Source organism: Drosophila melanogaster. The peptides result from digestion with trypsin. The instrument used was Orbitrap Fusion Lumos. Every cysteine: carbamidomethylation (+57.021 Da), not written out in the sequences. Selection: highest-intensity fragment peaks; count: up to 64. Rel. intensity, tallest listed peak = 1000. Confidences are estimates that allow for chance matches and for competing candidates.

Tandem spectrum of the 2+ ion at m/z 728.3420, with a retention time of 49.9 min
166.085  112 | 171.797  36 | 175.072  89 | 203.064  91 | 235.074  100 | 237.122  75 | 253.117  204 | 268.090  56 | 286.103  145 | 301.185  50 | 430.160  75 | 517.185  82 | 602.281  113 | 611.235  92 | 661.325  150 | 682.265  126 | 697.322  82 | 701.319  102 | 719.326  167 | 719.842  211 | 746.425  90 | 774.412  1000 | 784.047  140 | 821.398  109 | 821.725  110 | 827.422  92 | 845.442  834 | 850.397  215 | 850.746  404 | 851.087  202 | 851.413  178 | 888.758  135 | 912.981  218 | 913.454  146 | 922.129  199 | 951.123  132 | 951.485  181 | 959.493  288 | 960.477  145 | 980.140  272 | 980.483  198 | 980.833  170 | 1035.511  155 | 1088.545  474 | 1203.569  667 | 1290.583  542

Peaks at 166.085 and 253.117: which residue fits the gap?
The spacing comes out at 87.032. That corresponds to serine (S), residue mass 87.032.

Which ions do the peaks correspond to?
166.085 = y1, 175.072 = int. DS-CO, 203.064 = int. DS, 253.117 = y2, 602.281 = b10^2+, 611.235 = y5, 661.325 = b5, 682.265 = y6, 719.326 = prec-H2O^2+, 774.412 = b6, 845.442 = b7, 959.493 = b8, 1088.545 = b9, 1203.569 = b10, 1290.583 = b11

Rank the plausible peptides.
IRDEFIANEDSF (confidence 99%)

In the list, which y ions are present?
y1, y2, y5 and y6.

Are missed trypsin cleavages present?
The enzyme failed to cut after R2, giving a count of 1.

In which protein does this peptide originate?
threonine--tRNA ligase (ThrRS, Q8MRL7), residues 736 to 747.

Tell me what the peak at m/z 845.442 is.
m/z 845.442 is due to b7, that is, the first 7 residues (IRDEFIA), charge 1+.